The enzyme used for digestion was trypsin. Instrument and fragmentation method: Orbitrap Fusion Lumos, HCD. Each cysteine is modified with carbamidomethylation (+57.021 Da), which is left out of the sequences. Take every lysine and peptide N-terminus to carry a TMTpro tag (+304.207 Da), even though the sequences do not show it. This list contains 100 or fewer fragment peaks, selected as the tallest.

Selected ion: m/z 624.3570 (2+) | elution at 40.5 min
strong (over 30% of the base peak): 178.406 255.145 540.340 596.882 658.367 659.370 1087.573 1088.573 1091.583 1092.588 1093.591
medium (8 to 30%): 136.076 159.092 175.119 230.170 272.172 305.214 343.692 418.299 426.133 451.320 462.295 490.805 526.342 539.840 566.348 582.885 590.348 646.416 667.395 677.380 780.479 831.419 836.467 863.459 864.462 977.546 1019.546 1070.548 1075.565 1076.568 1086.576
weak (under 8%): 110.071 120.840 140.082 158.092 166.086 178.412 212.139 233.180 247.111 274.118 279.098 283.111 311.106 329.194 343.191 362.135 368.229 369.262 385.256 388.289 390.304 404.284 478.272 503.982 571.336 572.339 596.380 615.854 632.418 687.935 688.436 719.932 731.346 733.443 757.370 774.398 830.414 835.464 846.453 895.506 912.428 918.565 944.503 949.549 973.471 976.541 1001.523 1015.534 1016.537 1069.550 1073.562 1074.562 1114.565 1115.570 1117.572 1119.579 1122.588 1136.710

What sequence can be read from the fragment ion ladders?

The neutral mass calculated from the precursor m/z 624.3570 and charge 2+ is 1246.699 Da.

Stepping through the y ions from the C-terminus, beginning from water plus a proton (19.018):
y1 175.119: +156.101 = R
y2 272.172: +97.053 = P
y3 385.256: +113.084 = L/I
y4 571.336: +186.080 = W
y5 658.367: +87.031 = S
y7 830.414: +172.047 = maybe D + G; order not shown
Last y ion to whole peptide (MH+): 417.29 = L/I with the terminal +304.21

b series, read from the N-terminus, beginning at a proton (1.007):
b1 418.299: +417.292 = L/I with the terminal +304.21
b3 590.348: +172.049 = maybe D + G; order not shown
b4 677.380: +87.032 = S
b5 863.459: +186.079 = W
b6 976.541: +113.082 = L/I
The gap from the last b ion to the whole peptide (MH+, less water) is 253.16, which corresponds to maybe P + R; order not shown

What the steps support is L[172.049 Da]SWLPR; they leave the rest open. Any L could be I.

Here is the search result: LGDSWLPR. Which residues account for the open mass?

172.049 = GD (calculated 172.048)
Peptide mass: 1246.699 Da (calculated).

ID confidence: 99%
Fragment assignments:
158.092  y1-NH3
159.092  immonium W
175.119  y1
255.145  y2-NH3
272.172  y2
305.214  tag ion
368.229  y3-NH3
385.256  y3
390.304  a1
418.299  b1
571.336  y4
572.339  b3-H2O
590.348  b3
658.367  y5
659.370  b4-H2O
677.380  b4
830.414  y7
835.464  a5
863.459  b5
976.541  b6